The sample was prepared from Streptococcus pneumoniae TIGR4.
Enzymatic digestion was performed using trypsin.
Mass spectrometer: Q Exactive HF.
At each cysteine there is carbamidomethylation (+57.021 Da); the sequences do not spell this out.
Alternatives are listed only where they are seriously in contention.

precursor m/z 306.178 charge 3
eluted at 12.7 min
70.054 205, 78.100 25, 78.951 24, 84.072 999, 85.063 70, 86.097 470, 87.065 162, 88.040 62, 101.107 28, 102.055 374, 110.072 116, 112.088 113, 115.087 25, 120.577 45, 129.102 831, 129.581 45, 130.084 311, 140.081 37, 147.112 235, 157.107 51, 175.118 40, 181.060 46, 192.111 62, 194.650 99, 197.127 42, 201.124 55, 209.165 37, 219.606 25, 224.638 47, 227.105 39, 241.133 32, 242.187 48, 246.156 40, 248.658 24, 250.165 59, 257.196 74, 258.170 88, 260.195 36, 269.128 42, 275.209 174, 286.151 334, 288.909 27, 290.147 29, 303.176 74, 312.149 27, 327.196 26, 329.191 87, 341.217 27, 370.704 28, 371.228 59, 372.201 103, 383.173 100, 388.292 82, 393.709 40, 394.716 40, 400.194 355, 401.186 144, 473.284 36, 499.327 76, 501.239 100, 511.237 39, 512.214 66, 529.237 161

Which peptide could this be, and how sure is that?
RENELKK
Probability: 98%

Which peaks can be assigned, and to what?
imm. L/I at 86.097; imm. K at 101.107; imm. E at 102.055; imm. R-NH3 at 112.088; y1-H2O at 129.102; y1-NH3 at 130.084; y1 at 147.112; y3²⁺ at 194.650; y4-H2O²⁺ at 250.165; y2-H2O at 257.196; b2-NH3 at 269.128; y2 at 275.209; b2 at 286.151; internal-ELK at 371.228; a3 at 372.201; y3 at 388.292; b3 at 400.194; y4-H2O at 499.327; a4 at 501.239; b4-NH3 at 512.214; b4 at 529.237

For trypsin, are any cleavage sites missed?
Cleavage was missed after R1 and K6, for a total of 2.

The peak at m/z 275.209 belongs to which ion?
At m/z 275.209: y2, corresponding to the last 2 residues (KK), charge 1+.

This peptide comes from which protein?
Large ribosomal subunit protein uL29 (rpmC, P0A483), residues 24 to 30.

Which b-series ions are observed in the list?
b2, b3 and b4.